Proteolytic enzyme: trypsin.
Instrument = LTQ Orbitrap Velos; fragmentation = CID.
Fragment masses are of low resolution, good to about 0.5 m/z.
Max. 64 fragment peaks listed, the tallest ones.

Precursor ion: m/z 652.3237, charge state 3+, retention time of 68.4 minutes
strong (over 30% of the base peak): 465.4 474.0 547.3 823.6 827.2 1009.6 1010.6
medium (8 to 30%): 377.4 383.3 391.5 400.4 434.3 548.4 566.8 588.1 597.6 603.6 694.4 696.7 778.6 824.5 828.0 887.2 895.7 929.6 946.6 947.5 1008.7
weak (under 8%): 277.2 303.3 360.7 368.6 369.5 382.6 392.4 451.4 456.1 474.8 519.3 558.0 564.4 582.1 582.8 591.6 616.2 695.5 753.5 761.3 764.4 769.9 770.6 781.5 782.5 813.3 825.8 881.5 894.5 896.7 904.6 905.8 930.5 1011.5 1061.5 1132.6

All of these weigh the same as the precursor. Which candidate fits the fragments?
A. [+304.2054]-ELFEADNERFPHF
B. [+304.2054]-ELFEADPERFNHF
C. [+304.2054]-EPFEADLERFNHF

[+304.2054]-ELFEADPERFNHF, candidate B.

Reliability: 99%
Fragment ions: 827.2 b11++, 1009.6 b6, 474.0 y7++, 547.3 b2, 1010.6 b6 iso1, 823.6 b4, 597.6 b12+++, 434.3 b1, 895.7 b12++, 946.6 y7, 694.4 b3, 947.5 y7 iso1, 824.5 b4 iso1, 566.8 y9++, 696.7 b9++, 548.4 b2 iso1, 894.5 b5, 303.3 y2, 695.5 b3 iso1, 769.9 b10++, 564.4 y4, 1061.5 y8, 1132.6 y9, 519.3 a2